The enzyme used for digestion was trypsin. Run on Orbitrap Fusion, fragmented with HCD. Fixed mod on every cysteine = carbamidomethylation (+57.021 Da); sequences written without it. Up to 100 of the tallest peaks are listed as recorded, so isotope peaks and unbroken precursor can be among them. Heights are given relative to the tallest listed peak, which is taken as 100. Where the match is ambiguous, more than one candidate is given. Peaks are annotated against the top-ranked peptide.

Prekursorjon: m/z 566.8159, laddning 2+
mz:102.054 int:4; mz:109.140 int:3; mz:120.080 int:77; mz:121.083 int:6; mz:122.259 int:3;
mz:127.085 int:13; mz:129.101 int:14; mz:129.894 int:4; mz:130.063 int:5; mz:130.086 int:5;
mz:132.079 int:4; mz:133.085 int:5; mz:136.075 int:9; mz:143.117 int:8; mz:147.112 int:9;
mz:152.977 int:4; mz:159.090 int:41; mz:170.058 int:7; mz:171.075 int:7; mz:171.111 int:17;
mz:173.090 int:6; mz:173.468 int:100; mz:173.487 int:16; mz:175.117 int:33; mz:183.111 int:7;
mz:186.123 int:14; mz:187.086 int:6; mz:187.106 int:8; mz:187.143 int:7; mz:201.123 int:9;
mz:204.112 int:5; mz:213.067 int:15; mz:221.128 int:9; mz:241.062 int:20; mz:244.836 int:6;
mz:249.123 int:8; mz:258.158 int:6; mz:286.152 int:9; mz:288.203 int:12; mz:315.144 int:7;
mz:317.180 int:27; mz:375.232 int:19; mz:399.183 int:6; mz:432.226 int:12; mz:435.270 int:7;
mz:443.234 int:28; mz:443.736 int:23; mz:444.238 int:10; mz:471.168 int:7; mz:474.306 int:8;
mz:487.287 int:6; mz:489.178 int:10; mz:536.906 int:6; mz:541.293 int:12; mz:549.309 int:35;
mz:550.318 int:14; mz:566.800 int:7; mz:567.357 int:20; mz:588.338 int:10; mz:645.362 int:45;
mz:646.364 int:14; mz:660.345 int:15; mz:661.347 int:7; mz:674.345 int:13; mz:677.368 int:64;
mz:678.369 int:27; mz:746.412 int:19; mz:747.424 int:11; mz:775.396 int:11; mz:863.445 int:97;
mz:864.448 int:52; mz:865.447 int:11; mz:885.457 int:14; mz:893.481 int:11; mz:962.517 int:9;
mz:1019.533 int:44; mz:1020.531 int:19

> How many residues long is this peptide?
Residue count: 9.

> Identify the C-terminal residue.
The residue is arginine (R).

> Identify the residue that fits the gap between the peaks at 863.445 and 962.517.
That is a gap of 99.072, so it matches valine (V) (residue mass 99.068).

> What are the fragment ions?
y1+ +R (175.117); y2+ +I (288.203); y3+ +F (435.270); y4+ +N (549.309); y5+ +Q (677.368); y6+ +W (863.445); y6++ (432.226); y7+ +V (962.517); y8+ +G (1019.533); b2+ +LG (171.111); y5-NH3+ (660.345); a2+ (143.117); int. VW-CO (258.158); int. VW (286.152); int. WQ (315.144); imm(F) (120.080); imm(W) (159.090); imm(F) 13C (121.083); y5-NH3+ 13C (661.347); y5+ 13C (678.369); y6+ 13C (864.448); y6+ 13C2 (865.447); y8+ 13C (1020.531)

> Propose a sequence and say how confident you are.
LGVWQNFIR 99%

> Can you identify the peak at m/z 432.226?
m/z 432.226 is identified as y6++, representing the last 6 residues (WQNFIR), charge 2+.

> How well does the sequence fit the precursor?
The m/z should be 566.8167 in theory, so the error is -1.5 ppm.